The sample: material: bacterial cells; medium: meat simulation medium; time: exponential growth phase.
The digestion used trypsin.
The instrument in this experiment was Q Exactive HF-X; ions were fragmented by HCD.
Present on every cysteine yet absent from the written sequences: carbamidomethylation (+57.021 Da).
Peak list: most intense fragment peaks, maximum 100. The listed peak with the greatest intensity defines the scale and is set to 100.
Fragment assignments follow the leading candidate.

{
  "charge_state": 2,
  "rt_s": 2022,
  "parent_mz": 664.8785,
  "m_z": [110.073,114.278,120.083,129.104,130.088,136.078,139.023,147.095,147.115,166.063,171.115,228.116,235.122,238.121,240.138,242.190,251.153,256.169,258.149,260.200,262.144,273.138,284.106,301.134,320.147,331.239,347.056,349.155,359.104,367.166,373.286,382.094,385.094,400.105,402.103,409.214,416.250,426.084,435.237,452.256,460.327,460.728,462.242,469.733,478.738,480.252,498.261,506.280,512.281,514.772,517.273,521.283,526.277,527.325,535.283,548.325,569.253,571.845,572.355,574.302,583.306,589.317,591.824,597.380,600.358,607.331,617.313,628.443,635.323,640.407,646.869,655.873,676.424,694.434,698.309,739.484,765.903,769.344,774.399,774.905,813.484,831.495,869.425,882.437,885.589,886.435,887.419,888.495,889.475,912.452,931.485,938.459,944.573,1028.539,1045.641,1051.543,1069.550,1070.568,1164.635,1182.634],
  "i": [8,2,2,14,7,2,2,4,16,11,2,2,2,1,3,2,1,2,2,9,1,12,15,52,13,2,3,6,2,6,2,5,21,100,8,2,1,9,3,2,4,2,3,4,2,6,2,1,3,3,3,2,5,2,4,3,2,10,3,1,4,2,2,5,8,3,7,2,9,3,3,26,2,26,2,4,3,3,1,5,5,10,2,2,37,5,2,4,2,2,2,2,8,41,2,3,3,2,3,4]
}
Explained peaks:
| m/z | ion |
|---|---|
| 147.115 | y1 +K |
| 260.200 | y2 +I |
| 373.286 | y3 +L |
| 597.380 | y5 +HS |
| 694.434 | y6 +P |
| 831.495 | y7 +H |
| 416.250 | y7^2 |
| 944.573 | y8 +L |
| 571.845 | y10^2 +PT |
| 600.358 | y11^2 +G |
| 498.261 | b5 |
| 635.323 | b6 +H |
| 478.738 | b9^2 +PHS |
| 1069.550 | b10 +L |
| 535.283 | b10^2 |
| 1182.634 | b11 +I |
| 591.824 | b11^2 |
| 129.104 | y1-H2O |
| 130.088 | y1-NH3 |
| 242.190 | y2-H2O |
| 676.424 | y6-H2O |
| 813.484 | y7-H2O |
| 367.166 | b4-H2O |
| 480.252 | b5-H2O |
| 617.313 | b6-H2O |
| 938.459 | b9-H2O |
| 469.733 | b9-H2O^2 |
| 1051.543 | b10-H2O |
| 526.277 | b10-H2O^2 |
| 1164.635 | b11-H2O |
| 607.331 | a6 |
| 655.873 | prec-H2O^2 |
| 435.237 | int(PHSL) |
| 548.325 | int(PHSLI) |
| 110.073 | imm. H |
Top hit: EGPTLHPHSLIK
Probability correct: 0.99
PTMs: none
Formula: C60H97N17O17
Precursor error: +13.2 ppm
Bonds covered: 9 of 11
Source protein: Glutathione reductase (gorA, A0AAW9JQB9)
Location: 221-232
Observed mass: 1327.742 Da